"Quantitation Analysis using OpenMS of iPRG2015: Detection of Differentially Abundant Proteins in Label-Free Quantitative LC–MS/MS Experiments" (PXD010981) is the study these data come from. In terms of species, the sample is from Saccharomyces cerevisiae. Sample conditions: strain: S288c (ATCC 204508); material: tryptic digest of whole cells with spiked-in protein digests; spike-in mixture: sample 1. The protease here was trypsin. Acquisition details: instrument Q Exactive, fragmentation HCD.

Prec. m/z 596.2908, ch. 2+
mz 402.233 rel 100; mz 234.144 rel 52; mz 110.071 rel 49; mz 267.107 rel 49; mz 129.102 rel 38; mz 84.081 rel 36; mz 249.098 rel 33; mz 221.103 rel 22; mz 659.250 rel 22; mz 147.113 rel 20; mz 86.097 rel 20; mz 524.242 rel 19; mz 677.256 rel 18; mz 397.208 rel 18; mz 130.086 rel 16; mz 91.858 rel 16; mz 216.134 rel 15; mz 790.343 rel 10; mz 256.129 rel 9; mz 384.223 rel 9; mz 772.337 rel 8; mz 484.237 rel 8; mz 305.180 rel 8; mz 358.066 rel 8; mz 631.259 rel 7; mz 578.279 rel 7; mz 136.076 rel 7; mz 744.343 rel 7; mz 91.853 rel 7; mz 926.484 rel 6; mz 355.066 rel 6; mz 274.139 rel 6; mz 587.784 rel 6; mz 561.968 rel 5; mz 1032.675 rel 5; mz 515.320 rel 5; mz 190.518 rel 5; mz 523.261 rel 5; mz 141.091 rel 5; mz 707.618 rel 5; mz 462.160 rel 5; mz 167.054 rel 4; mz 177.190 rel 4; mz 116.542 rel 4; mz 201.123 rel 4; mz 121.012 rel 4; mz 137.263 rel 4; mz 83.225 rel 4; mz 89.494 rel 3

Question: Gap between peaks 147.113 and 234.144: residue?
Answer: Spacing 87.031 -> serine (S), residue mass 87.032.

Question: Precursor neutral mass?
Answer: That works out to 1190.567 Da: (m/z − 1.00728) × 2.

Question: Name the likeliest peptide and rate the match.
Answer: EHTDGHIPASK (very high)

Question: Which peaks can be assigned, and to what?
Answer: 84.081 (Imm-K-NH3), 86.097 (Imm-L/I), 110.071 (Imm-H), 129.102 (y1-H2O), 130.086 (y1-NH3), 147.113 (y1), 216.134 (y2-H2O), 234.144 (y2), 249.098 (b2-H2O), 256.129 (int(PAS)), 267.107 (b2), 305.180 (y3), 384.223 (y4-H2O), 402.233 (y4), 515.320 (y5), 523.261 (y10-NH3++), 587.784 (precursor-NH3++), 659.250 (b6-H2O), 677.256 (b6), 772.337 (b7-H2O), 790.343 (b7)

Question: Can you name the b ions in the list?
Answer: b2, b6 and b7.

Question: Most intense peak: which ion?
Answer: mz=402.233; ion=y4; description=the last 4 residues (PASK), charge 1+